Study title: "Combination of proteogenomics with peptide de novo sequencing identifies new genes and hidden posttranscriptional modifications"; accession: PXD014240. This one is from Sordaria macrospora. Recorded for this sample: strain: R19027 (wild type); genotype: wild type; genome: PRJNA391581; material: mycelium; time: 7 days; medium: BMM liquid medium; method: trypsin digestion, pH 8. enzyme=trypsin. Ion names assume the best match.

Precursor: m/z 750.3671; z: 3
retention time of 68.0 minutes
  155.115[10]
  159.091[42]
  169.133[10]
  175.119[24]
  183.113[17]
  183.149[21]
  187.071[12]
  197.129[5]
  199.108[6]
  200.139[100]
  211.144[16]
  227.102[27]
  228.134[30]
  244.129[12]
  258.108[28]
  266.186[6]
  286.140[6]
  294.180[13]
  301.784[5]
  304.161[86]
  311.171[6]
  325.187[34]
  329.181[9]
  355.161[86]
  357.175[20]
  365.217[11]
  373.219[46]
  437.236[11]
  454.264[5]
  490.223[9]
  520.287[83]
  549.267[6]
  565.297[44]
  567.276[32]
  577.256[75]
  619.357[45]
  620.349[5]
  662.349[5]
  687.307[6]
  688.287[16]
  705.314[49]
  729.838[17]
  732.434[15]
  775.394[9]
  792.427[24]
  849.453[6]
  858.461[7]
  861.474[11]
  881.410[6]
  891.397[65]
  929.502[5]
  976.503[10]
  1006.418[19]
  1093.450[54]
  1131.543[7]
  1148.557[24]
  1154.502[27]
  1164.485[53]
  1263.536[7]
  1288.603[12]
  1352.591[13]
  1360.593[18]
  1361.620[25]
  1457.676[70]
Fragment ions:
  159.091 W immonium
  169.133 int PV-CO
  175.119 y1
  183.149 int LP-CO
  197.129 int PV
  199.108 int PE-CO
  200.139 a2
  211.144 int LP
  227.102 int PE
  228.134 b2
  294.180 int PPV
  304.161 y2
  325.187 b3
  355.161 int PEQ
  365.217 int PPVA
  437.236 int PLPE
  490.223 y4
  549.267 int PEQPP
  565.297 int PLPEQ
  567.276 int PPVASD
  577.256 y5
  662.349 int PLPEQP
  687.307 y6-H2O
  688.287 y6-NH3
  705.314 y6
  775.394 b7-NH3
  792.427 b7
  891.397 y7
  1006.418 y8
  1093.450 y9
  1164.485 y10
  1263.536 y11
  1360.593 y12
  1457.676 y13
What it could be:
1. NLPLPEQPPVASDWQSADER (confidence 99%)
Elemental formula: C98H149N27O34
Precursor mass error: +1.5 ppm
Explained intensity: 68%
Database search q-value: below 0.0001
From protein: Uncharacterized protein (SMACR_07838, A0A8S8ZTI9)
Residues whose order the peaks leave open: N1-L2, L4-Q7, A17-D18
Probably mixed in: ADAVVNATGVGM(ox)GDDELVFPTR (3+), giving b2 187.071, b3 258.108, b4 357.175, y3 373.219, y4 520.287, y5 619.357, y6 732.434, y8 976.503, y10 1148.557